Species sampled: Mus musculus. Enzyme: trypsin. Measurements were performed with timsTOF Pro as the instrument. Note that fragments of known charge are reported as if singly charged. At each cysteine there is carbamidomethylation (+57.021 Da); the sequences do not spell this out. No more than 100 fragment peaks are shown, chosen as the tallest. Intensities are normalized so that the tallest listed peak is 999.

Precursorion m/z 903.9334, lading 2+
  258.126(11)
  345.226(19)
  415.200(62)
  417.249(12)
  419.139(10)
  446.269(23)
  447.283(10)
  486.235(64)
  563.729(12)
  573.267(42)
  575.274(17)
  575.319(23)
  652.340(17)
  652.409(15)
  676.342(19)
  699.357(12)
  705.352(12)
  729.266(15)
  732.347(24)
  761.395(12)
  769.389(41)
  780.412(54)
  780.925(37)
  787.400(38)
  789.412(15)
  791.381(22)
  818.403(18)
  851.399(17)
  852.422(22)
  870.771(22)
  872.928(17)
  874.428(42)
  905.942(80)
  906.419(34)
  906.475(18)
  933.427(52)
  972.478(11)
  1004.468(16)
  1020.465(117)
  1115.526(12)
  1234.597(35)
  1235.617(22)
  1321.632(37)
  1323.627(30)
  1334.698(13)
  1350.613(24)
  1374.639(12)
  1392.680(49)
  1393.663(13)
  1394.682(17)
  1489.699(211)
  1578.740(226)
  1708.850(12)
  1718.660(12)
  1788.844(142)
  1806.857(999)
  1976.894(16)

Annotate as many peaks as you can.
y3 (345.23); y4 (446.27); y5 (575.32); y7 (818.40); y8 (933.43); y9 (1020.47); y10 (1234.60); y11 (1321.63); y12 (1392.68); y13 (1578.74); b3 (415.20); b4 (486.24); b5 (573.27); b6 (787.40); b7 (874.43); y12-H2O (1374.64); b6-H2O (769.39); precursor (1806.86)

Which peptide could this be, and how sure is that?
{"DLWASK(+86.04)SDNEETLGR": 0.90}

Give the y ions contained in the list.
y3, y4, y5, y7, y8, y9, y10, y11, y12 and y13.